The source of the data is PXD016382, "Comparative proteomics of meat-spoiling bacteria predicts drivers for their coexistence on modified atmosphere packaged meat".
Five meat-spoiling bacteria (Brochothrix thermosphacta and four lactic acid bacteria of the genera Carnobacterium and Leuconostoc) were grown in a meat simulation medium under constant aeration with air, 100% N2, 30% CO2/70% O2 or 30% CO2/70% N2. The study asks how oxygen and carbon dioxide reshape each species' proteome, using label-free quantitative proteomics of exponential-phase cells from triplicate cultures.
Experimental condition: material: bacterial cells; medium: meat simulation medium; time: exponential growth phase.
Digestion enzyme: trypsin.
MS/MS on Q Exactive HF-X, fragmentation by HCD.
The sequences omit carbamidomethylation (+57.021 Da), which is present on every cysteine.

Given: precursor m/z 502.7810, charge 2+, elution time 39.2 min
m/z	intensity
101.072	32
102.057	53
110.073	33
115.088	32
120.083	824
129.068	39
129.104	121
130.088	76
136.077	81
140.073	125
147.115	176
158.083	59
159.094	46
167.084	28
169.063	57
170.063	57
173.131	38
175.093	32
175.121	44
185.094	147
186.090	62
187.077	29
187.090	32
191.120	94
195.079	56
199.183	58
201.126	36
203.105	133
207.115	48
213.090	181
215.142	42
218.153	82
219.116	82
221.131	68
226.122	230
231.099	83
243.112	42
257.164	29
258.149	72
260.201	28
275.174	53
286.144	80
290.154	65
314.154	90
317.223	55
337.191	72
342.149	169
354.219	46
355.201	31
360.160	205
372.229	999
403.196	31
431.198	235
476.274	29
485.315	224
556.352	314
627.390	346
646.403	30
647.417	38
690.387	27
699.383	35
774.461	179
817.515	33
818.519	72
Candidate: ETFAALPQK (99%)
Modified residues: none; Formula: C46H73N11O14; Precursor error: +13.5 ppm; Intensity explained: 69%; Cleavages seen: 7 of 8; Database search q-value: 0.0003; Protein: ABC transporter permease (CKN69_11395, A0A2R8A0Z6); Location: 434-442; Organism: Carnobacterium divergens; Measured neutral mass: 1003.547 Da; Order not fixed by the main ion series: E1-T2
Peak identities:
372.229	y3
120.083	F immonium
627.390	y6
556.352	y5
431.198	b4-H2O
226.122	int(PQ)
485.315	y4
360.160	b3-H2O
213.090	b2-H2O
774.461	y7
147.115	y1
203.105	a2
129.104	y1-H2O
191.120	int(FA-CO)
231.099	b2
219.116	int(FA)
130.088	y1-NH3
258.149	y2-NH3
290.154	int(FAA)
275.174	y2
102.057	a1
354.219	y3-H2O
101.072	Q immonium
355.201	y3-NH3
257.164	y2-H2O